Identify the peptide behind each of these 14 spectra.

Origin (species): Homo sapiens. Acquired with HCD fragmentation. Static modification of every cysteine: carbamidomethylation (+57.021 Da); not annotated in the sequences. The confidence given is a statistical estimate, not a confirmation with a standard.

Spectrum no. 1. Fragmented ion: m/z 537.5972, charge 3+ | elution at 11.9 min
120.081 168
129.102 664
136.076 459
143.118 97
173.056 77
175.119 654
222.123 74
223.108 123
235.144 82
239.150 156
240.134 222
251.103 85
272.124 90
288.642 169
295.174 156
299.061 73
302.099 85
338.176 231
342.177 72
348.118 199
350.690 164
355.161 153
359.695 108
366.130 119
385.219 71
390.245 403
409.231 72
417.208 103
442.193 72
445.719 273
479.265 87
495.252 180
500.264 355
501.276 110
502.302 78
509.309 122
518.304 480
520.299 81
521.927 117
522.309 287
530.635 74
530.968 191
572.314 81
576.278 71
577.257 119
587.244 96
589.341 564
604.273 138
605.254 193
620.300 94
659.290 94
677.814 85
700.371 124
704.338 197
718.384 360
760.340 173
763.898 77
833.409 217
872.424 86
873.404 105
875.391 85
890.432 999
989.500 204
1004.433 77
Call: QKDSYVGDEAQSKR
ID confidence: secure, 99%
Also possible: n/a
Fragment matches: y1+ 175.119 | y3+ 390.245 | y4+ 518.304 | y5+ 589.341 | y5++ 295.174 | y6+ 718.384 | y6++ 359.695 | y7+ 833.409 | y7++ 417.208 | y8+ 890.432 | y8++ 445.719 | y9+ 989.500 | y9++ 495.252 | y11++ 620.300 | y12++ 677.814 | y4-NH3+ 501.276 | y5-NH3+ 572.314 | y6-H2O+ 700.371 | y6-H2O++ 350.690 | y8-H2O+ 872.424 | y8-NH3+ 873.404 | b2-H2O+ 239.150 | b2-NH3+ 240.134 | b2-H2O++ 120.081 | b3-NH3+ 355.161 | b4-NH3+ 442.193 | b5-H2O+ 604.273 | b5-NH3+ 605.254 | b8-H2O+ 875.391 | b9-H2O+ 1004.433 | int. GD 173.056 | int. SY-CO 223.108 | int. SY 251.103 | int. VGD 272.124 | int. GDE 302.099 | int. DSY-H2O 348.118 | int. DSY 366.130 | imm(Y) 136.076

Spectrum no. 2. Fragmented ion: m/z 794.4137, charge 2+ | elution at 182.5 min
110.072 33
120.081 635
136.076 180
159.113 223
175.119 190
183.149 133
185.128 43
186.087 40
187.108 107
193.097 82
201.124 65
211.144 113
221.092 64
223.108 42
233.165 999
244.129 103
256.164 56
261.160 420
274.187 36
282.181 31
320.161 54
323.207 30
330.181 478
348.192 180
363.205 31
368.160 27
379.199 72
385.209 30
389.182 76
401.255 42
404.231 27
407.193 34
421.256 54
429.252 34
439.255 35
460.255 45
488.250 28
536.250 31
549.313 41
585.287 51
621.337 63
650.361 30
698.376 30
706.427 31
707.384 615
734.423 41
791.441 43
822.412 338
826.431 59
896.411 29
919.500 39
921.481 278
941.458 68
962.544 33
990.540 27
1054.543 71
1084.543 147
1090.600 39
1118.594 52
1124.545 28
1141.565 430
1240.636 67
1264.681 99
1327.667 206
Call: FISVGYVDGTQFVR
ID confidence: secure, 99%
Also possible: n/a
Fragment matches: y1+ 175.119 | y2+ 274.187 | y3+ 421.256 | y4+ 549.313 | y5+ 650.361 | y6+ 707.384 | y7+ 822.412 | y8+ 921.481 | y9+ 1084.543 | y10+ 1141.565 | y11+ 1240.636 | y12+ 1327.667 | b2+ 261.160 | b3+ 348.192 | y3-NH3+ 404.231 | y10-NH3+ 1124.545 | b3-H2O+ 330.181 | b4-H2O+ 429.252 | a2+ 233.165 | int. SV-CO 159.113 | int. SV 187.108 | int. GY-CO 193.097 | int. IS 201.124 | int. GY 221.092 | int. SVG 244.129 | int. VGY 320.161 | int. SVGY 407.193 | imm(F) 120.081 | imm(Y) 136.076

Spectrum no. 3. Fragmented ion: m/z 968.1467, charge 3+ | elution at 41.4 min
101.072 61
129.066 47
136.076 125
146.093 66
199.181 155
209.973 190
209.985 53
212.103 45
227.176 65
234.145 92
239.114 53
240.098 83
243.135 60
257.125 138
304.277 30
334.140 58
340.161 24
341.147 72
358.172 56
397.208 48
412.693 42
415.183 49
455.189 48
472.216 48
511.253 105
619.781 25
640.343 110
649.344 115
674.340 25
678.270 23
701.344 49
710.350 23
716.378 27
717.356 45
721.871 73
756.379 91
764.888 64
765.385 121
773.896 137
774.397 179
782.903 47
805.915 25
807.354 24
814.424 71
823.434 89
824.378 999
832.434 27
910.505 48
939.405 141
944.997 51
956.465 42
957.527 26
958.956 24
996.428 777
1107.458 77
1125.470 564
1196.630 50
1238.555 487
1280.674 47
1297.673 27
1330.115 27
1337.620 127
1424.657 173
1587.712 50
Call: [Carbamyl]-ICRIITKGTQTYSVLEGDPSENYSK
ID confidence: probable, 85%
Also possible: n/a
Fragment matches: y2+ 234.145 | y3+ 397.208 | y4+ 511.253 | y7+ 824.378 | y7++ 412.693 | y8+ 939.405 | y9+ 996.428 | y10+ 1125.470 | y11+ 1238.555 | y11++ 619.781 | y12+ 1337.620 | y13+ 1424.657 | y14+ 1587.712 | y7-NH3+ 807.354 | y10-H2O+ 1107.458 | b13-H2O++ 774.397 | b16-H2O++ 944.997 | int. II-CO 199.181 | int. II 227.176 | int. LE 243.135 | int. LEGD 415.183 | int. PSENYS 678.270 | imm(Q) 101.072 | imm(Y) 136.076

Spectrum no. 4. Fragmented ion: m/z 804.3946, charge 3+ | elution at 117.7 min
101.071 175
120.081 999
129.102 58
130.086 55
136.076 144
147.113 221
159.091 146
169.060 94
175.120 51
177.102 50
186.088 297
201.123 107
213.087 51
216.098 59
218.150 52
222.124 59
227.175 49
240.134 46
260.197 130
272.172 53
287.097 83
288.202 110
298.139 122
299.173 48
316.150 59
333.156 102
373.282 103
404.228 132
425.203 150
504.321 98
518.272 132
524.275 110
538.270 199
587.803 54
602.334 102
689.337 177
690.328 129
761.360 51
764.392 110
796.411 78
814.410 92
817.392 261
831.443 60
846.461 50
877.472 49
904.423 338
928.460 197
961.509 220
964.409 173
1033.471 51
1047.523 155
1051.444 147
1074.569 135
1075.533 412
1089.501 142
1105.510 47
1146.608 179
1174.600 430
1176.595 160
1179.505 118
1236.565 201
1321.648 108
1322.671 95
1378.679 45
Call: GQIFRPDNFVFGQSGAGNNWAK isolated at M+1
ID confidence: probable, 90%
Also possible: n/a
Fragment matches: y1+ 147.113 | y2+ 218.150 | y3+ 404.228 | y4+ 518.272 | y6+ 689.337 | y8+ 817.392 | y9+ 904.423 | y11+ 1089.501 | y12+ 1236.565 | b2+ 186.088 | b3+ 299.173 | b5+ 602.334 | b7+ 814.410 | b8+ 928.460 | b9+ 1075.533 | b9++ 538.270 | b10+ 1174.600 | b10++ 587.803 | b11+ 1321.648 | b12+ 1378.679 | y1-H2O+ 129.102 | y1-NH3+ 130.086 | y2-NH3+ 201.123 | b2-NH3+ 169.060 | b7-H2O+ 796.411 | a10+ 1146.608 | int. PD 213.087 | int. QS 216.098 | int. FGQ 333.156 | imm(Q) 101.071 | imm(F) 120.081 | imm(W) 159.091

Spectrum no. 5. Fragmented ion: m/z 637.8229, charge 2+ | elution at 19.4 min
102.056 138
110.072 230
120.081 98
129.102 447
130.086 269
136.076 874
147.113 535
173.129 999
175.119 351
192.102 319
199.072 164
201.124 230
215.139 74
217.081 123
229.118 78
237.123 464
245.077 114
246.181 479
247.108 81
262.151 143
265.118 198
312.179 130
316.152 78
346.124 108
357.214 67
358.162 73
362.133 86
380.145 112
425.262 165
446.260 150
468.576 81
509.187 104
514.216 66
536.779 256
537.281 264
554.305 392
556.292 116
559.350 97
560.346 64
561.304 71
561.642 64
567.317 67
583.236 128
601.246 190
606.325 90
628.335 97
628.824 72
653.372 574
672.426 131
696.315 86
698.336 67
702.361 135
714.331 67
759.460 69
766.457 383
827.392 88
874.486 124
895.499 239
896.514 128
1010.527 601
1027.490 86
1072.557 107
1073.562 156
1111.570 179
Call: YTDELVELHR
ID confidence: secure, 99%
Also possible: n/a
Fragment matches: y1+ 175.119 | y2+ 312.179 | y3+ 425.262 | y4+ 554.305 | y5+ 653.372 | y6+ 766.457 | y7+ 895.499 | y8+ 1010.527 | y9+ 1111.570 | y9++ 556.292 | b2+ 265.118 | b3+ 380.145 | b4+ 509.187 | y4-NH3+ 537.281 | b2-H2O+ 247.108 | b3-H2O+ 362.133 | a2+ 237.123 | int. TD-H2O 199.072 | int. VE-CO 201.124 | int. TD 217.081 | int. VE 229.118 | int. DE 245.077 | int. TDE 346.124 | int. DEL 358.162 | imm(E) 102.056 | imm(H) 110.072 | imm(Y) 136.076

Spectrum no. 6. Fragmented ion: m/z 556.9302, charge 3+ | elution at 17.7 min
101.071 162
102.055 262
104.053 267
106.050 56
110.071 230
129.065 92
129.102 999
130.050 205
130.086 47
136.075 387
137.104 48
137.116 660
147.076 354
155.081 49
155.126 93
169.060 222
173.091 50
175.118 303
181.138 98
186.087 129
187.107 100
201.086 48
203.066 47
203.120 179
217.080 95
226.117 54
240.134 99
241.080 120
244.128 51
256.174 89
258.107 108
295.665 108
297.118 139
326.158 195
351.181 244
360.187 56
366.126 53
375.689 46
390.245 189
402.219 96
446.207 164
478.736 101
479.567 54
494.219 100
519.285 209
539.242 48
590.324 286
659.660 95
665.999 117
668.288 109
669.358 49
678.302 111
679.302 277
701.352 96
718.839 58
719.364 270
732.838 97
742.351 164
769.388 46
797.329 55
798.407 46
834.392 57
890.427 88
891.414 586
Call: GQKDSYVGDEAQ[Deamidated]SKR
ID confidence: secure, 99%
Also possible: n/a
Fragment matches: y1+ 175.118 | y3+ 390.245 | y4+ 519.285 | y5+ 590.324 | y5++ 295.665 | y6+ 719.364 | y6++ 360.187 | y7+ 834.392 | y8+ 891.414 | y8++ 446.207 | y12++ 678.302 | y13++ 742.351 | b2+ 186.087 | b6+ 679.302 | y6-H2O+ 701.352 | y6-H2O++ 351.181 | b2-NH3+ 169.060 | int. DSY 366.126 | int. KDSY 494.219 | imm(Q) 101.071 | imm(E) 102.055 | imm(Y) 136.075

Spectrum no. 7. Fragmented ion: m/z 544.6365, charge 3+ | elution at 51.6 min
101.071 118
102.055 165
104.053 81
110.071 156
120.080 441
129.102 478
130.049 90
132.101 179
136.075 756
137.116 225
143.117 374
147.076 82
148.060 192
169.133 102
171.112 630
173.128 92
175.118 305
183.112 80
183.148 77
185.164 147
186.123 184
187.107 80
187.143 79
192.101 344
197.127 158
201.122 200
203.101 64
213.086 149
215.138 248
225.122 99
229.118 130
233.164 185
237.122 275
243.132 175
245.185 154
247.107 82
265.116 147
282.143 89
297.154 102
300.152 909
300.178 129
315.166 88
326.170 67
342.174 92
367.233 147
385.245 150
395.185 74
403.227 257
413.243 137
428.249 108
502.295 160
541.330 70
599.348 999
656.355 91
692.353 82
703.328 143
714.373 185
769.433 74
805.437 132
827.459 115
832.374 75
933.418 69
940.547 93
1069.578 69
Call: YTIGKEIIDPVLDR
ID confidence: secure, 99%
Also possible: n/a
Fragment matches: y1+ 175.118 | y3+ 403.227 | y4+ 502.295 | y5+ 599.348 | y5++ 300.178 | y6+ 714.373 | y7+ 827.459 | y8+ 940.547 | y9+ 1069.578 | b2+ 265.116 | b6+ 692.353 | b7+ 805.437 | b2-H2O+ 247.107 | a2+ 237.122 | int. GKE-H2O 297.154 | int. GKE 315.166 | int. IDP 326.170 | int. IGKE 428.249 | imm(E) 102.055 | imm(Y) 136.075

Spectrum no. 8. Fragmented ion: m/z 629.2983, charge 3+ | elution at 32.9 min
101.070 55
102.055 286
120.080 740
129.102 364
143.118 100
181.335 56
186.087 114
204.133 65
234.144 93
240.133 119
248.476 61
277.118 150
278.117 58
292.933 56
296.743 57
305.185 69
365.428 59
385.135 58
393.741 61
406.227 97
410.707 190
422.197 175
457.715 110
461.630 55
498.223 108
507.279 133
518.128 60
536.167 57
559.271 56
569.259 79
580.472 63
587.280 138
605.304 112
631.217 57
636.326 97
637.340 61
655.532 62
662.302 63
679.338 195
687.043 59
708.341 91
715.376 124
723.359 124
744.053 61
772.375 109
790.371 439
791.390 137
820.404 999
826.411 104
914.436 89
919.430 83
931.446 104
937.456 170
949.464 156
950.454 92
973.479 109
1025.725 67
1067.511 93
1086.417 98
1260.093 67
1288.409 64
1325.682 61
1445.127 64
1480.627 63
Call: EKFEAGQFEPSETTAKS
ID confidence: secure, 99%
Also possible: n/a
Fragment matches: y2+ 234.144 | y3+ 305.185 | y4+ 406.227 | y5+ 507.279 | y6+ 636.326 | y7+ 723.359 | y8+ 820.404 | y8++ 410.707 | y9+ 949.464 | b5+ 605.304 | b6+ 662.302 | b7+ 790.371 | b8+ 937.456 | y9-H2O+ 931.446 | b2-H2O+ 240.133 | b5-H2O+ 587.280 | b7-H2O+ 772.375 | b8-H2O+ 919.430 | a1+ 102.055 | int. GQ 186.087 | int. FE 277.118 | imm(Q) 101.070 | imm(F) 120.080

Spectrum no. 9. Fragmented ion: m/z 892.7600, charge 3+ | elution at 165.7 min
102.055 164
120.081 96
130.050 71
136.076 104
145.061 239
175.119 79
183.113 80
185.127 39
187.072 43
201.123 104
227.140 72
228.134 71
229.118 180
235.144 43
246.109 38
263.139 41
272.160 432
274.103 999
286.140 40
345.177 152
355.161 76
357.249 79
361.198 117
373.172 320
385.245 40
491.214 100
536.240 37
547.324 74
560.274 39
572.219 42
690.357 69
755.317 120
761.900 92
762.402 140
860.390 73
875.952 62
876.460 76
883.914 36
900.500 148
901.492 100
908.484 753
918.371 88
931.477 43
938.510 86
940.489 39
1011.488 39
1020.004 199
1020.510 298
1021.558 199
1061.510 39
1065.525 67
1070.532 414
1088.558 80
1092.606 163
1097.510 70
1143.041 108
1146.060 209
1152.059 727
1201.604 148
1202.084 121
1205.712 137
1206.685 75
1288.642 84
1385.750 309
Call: SGEVYTCQVEHPSLTSPLTVEWR isolated at M+1
ID confidence: probable, 90%
Also possible: n/a
Fragment matches: y1+ 175.119 | y2+ 361.198 | y5+ 690.357 | y7+ 900.500 | y9+ 1088.558 | y12+ 1385.750 | y13++ 761.900 | y15++ 875.952 | y17++ 1020.004 | y18++ 1070.532 | y19++ 1152.059 | y20++ 1201.604 | b2+ 145.061 | b3+ 274.103 | b4+ 373.172 | b5+ 536.240 | y16-NH3++ 931.477 | y17-NH3++ 1011.488 | y18-H2O++ 1061.510 | y19-H2O++ 1143.041 | b4-H2O+ 355.161 | a3+ 246.109 | a4+ 345.177 | int. SL-H2O 183.113 | int. GE 187.072 | int. SL 201.123 | int. QV 228.134 | int. EV 229.118 | int. VY-CO 235.144 | int. VY 263.139 | int. GEV 286.140 | imm(E) 102.055 | imm(Y) 136.076 | y13++ 13C 762.402 | y15++ 13C 876.460 | y17++ 13C 1020.510

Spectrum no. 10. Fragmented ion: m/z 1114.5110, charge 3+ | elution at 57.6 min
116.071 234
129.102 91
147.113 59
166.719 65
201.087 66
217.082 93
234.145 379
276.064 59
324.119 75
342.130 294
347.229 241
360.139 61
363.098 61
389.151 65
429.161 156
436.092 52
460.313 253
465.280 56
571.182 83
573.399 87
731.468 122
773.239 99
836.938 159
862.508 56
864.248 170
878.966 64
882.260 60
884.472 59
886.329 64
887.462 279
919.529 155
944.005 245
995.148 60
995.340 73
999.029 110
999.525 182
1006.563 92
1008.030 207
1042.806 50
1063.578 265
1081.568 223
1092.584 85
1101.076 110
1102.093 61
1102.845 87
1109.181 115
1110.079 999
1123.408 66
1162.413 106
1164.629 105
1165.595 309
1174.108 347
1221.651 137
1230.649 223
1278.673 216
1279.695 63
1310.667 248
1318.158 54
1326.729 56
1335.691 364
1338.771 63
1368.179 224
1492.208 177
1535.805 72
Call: [Carbamyl]-CENCDCLQGFQLTHSLGGGTGSGMGTLLISK
ID confidence: probable, 90%
Also possible: n/a
Fragment matches: y1+ 147.113 | y2+ 234.145 | y3+ 347.229 | y4+ 460.313 | y5+ 573.399 | y7+ 731.468 | y8+ 862.508 | y9+ 919.529 | y10+ 1006.563 | y11+ 1063.578 | y12+ 1164.629 | y13+ 1221.651 | y14+ 1278.673 | y15+ 1335.691 | y17+ 1535.805 | y18++ 836.938 | y19++ 887.462 | y20++ 944.005 | y21++ 1008.030 | y22++ 1081.568 | y23++ 1110.079 | y24++ 1174.108 | y25++ 1230.649 | y26++ 1310.667 | y27++ 1368.179 | y1-H2O+ 129.102 | y21-H2O++ 999.029 | y21-NH3++ 999.525 | y23-H2O++ 1101.076 | y24-NH3++ 1165.595 | int. CD 276.064 | int. DCL 389.151 | int. CDC 436.092

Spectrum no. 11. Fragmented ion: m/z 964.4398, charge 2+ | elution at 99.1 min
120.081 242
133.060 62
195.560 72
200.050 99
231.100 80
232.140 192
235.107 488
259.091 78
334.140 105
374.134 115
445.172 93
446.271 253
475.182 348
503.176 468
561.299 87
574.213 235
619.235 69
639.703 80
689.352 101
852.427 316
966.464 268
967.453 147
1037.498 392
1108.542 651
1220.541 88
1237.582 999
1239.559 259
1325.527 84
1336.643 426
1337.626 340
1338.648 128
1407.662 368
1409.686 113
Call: EEN[Deamidated]FAVEAANYQDTIGR
ID confidence: secure, 99%
Also possible: n/a
Fragment matches: y2+ 232.140 | y4+ 446.271 | y5+ 561.299 | y6+ 689.352 | y7+ 852.427 | y8+ 966.464 | y9+ 1037.498 | y10+ 1108.542 | y11+ 1237.582 | y12+ 1336.643 | y13+ 1407.662 | b2+ 259.091 | y11-NH3+ 1220.541 | b4-H2O+ 503.176 | b5-H2O+ 574.213 | a2+ 231.100 | int. N[Deamidated]FA 334.140 | imm(F) 120.081

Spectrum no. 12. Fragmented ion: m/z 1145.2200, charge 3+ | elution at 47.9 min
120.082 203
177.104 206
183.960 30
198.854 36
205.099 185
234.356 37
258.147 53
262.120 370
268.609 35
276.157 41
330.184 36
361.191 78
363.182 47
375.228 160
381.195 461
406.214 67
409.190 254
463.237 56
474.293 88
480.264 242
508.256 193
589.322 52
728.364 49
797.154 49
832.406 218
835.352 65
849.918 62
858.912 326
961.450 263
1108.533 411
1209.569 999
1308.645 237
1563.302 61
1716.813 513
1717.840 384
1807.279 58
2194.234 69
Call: DAMLMFDKTTNRHRGFGFVTFENEDVVEK
ID confidence: probable, 90%
Also possible: n/a
Fragment matches: y2+ 276.157 | y3+ 375.228 | y4+ 474.293 | y5+ 589.322 | y7+ 832.406 | y8+ 961.450 | y9+ 1108.533 | y10+ 1209.569 | y11+ 1308.645 | y12++ 728.364 | y15+ 1716.813 | y15++ 858.912 | b14+ 1717.840 | y2-H2O+ 258.147 | y15-H2O++ 849.918 | int. GF-CO 177.104 | int. GF 205.099 | int. GFG 262.120 | int. GFGF 409.190 | imm(F) 120.082

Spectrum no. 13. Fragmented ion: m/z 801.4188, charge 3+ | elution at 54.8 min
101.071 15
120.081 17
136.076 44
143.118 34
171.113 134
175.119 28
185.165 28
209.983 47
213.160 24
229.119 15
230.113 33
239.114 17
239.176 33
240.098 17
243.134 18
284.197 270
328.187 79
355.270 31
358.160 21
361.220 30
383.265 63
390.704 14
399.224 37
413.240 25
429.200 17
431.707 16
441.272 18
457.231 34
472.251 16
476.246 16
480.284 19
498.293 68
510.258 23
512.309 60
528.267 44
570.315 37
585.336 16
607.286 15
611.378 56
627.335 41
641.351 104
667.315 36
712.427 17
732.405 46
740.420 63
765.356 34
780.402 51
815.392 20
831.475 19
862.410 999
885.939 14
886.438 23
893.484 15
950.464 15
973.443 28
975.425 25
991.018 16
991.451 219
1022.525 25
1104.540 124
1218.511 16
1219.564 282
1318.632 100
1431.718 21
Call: [Carbamyl]-GGKYVPRAVLVDLEPGTMDSVR
ID confidence: secure, 99%
Also possible: n/a
Fragment matches: y1+ 175.119 | y3+ 361.220 | y4+ 476.246 | y5+ 607.286 | y7+ 765.356 | y8+ 862.410 | y8++ 431.707 | y9+ 991.451 | y10+ 1104.540 | y11+ 1219.564 | y12+ 1318.632 | y13+ 1431.718 | y4-NH3++ 230.113 | y9-H2O+ 973.443 | b12-NH3++ 641.351 | int. AV-CO 143.118 | int. AV 171.113 | int. VL-CO 185.165 | int. VL 213.160 | int. DL 229.119 | int. LE 243.134 | int. AVL 284.197 | int. LVD 328.187 | int. DLE 358.160 | int. AVLV 383.265 | int. LVDL 441.272 | int. VDLE 457.231 | imm(Y) 136.076

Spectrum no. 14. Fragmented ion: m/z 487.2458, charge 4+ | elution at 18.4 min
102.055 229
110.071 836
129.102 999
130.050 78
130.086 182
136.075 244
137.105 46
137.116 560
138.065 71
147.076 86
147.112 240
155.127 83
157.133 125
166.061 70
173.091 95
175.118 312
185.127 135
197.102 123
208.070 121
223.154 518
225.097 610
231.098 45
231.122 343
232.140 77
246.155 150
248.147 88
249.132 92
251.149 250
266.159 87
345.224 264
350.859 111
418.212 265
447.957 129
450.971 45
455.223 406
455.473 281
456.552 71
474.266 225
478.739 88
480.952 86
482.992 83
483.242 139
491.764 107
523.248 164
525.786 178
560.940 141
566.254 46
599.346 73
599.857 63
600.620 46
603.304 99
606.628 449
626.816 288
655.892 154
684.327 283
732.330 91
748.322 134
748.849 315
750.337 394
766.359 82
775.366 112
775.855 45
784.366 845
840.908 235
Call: KHIAEDSDRKYEEVAR
ID confidence: secure, 99%
Also possible: n/a
Fragment matches: y1+ 175.118 | y2+ 246.155 | y3+ 345.224 | y4+ 474.266 | y5+ 603.304 | y6+ 766.359 | y8++ 525.786 | y8+++ 350.859 | y10++ 626.816 | y10+++ 418.212 | y11++ 684.327 | y11+++ 456.552 | y12++ 748.849 | y13++ 784.366 | y13+++ 523.248 | y14++ 840.908 | y14+++ 560.940 | y15+++ 606.628 | y15++++ 455.223 | b2+ 266.159 | y13-H2O++ 775.366 | y13-NH3++ 775.855 | b2-H2O+ 248.147 | b2-NH3+ 249.132 | parent-NH3++++ 482.992 | int. IA-CO 157.133 | int. IA 185.127 | int. HI-CO 223.154 | int. HI 251.149 | imm(E) 102.055 | imm(H) 110.071 | imm(Y) 136.075 | y15++++ 13C 455.473 | parent-NH3++++ 13C 483.242